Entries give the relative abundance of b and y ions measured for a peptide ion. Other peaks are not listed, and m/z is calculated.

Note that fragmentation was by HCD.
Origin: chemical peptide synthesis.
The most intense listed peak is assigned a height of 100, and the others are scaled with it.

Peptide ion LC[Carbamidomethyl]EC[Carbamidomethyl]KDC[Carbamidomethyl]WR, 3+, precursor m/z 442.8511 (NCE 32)
175.119 31 y1
261.118 1 y3^2+
274.122 10 b2
361.198 22 y2
382.679 16 y5^2+
403.165 1 b3
462.694 51 y6^2+
521.229 72 y3
527.216 13 y7^2+
563.195 1 b4
607.231 86 y8^2+
636.256 100 y4
764.351 44 y5
924.381 41 y6
1053.424 6 y7

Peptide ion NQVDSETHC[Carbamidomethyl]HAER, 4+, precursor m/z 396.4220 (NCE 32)
175.119 63 y1
270.454 24 y6^3+
304.136 22 y7^3+
375.199 57 y3
376.161 40 y9^3+
405.177 90 y6^2+
414.504 38 y10^3+
455.701 100 y7^2+
456.196 28 b8^2+
512.258 44 y4
520.222 36 y8^2+
563.738 44 y9^2+
621.252 39 y10^2+
672.288 86 y5
673.279 21 b6
809.347 21 y6

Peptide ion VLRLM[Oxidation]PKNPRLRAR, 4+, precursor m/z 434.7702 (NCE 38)
175.119 100 y1
185.134 4 b3^2+
213.160 11 b2
246.156 11 y2
256.837 6 y6^3+
258.174 4 y4^2+
369.261 19 b3
369.900 16 y9^3+
384.751 18 y6^2+
427.768 5 b7^2+
441.773 23 y7^2+
482.345 6 b4
505.820 15 y8^2+
515.341 4 y4
546.335 26 y13^3+
554.346 29 y9^2+
629.380 7 b5

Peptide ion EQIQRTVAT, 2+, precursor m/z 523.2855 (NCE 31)
120.066 61 y1
191.103 44 y2
258.108 37 b2
378.704 8 b6^2+
394.735 4 y7^2+
463.756 4 b8^2+
547.320 33 y5
655.352 8 b5
675.378 66 y6
756.400 17 b6
788.462 100 y7
855.468 28 b7
926.505 12 b8

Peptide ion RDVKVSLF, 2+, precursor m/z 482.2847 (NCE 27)
166.086 47 y1
250.153 2 b4^2+
272.135 9 b2
279.170 52 y2
299.687 9 b5^2+
343.203 24 b6^2+
366.202 8 y3
371.204 15 b3
399.745 100 b7^2+
465.271 3 y4
499.299 45 b4
593.366 2 y5
598.367 65 b5
685.399 46 b6
692.434 4 y6
798.483 17 b7

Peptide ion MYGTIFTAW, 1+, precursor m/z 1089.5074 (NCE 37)
205.097 46 y1
276.134 38 y2
295.111 100 b2
352.133 55 b3
377.182 5 y3
453.180 29 b4

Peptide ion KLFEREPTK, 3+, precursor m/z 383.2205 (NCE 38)
147.113 100 y1
242.186 7 b2
248.160 44 y2
315.682 5 y5^2+
337.703 4 b5^2+
345.213 63 y3
389.255 3 b3
402.224 7 b6^2+
453.738 29 y7^2+
474.256 6 y4
501.274 10 b8^2+
510.280 13 y8^2+
630.357 38 y5
674.398 3 b5
759.400 81 y6
803.441 3 b6
906.468 90 y7

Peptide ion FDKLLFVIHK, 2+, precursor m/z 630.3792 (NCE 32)
147.113 31 y1
263.103 15 b2
284.172 86 y2
391.198 23 b3
397.256 33 y3
435.284 2 y7^2+
496.324 21 y4
499.331 46 y8^2+
504.282 67 b4
556.845 18 y9^2+
617.366 24 b5
643.393 67 y5
756.477 100 y6
764.434 13 b6
863.503 19 b7
869.561 77 y7
976.587 21 b8
997.656 13 y8
1112.683 5 y9
1113.646 10 b9

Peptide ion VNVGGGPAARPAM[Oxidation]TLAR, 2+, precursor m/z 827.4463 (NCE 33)
175.119 96 y1
214.119 100 b2
246.156 7 y2
313.187 7 b3
359.240 23 y3
370.208 5 b4
460.288 17 y4
484.251 6 b6
720.891 6 y15^2+
775.413 44 y7
879.480 28 b10
1479.774 6 b16

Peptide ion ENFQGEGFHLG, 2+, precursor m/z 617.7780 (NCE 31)
189.123 5 y2
244.093 45 b2
326.182 38 y3
391.161 11 b3
422.701 3 y8^2+
473.251 5 y4
496.235 5 y9^2+
519.220 2 b4
530.272 33 y5
659.315 10 y6
716.336 100 y7
844.395 15 y8
991.463 26 y9

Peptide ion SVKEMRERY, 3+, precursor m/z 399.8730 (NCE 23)
182.081 7 y1
187.108 9 b2
377.687 19 y5^2+
442.208 8 y6^2+
444.245 4 b4
506.256 100 y7^2+
555.790 7 y8^2+

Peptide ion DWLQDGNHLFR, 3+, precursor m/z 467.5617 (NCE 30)
175.119 24 y1
286.669 14 y4^2+
302.114 82 b2
322.187 36 y2
343.690 2 y5^2+
372.201 23 y6^2+
429.714 34 y7^2+
435.271 34 y3
493.744 31 y8^2+
550.286 92 y9^2+
572.330 22 y4
686.373 6 y5
743.395 37 y6
858.422 100 y7
986.480 15 y8

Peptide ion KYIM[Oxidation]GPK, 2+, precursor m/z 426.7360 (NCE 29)
147.113 60 y1
244.166 31 y2
301.187 45 y3
448.222 11 y4
561.307 50 y5
706.359 7 b6
724.370 100 y6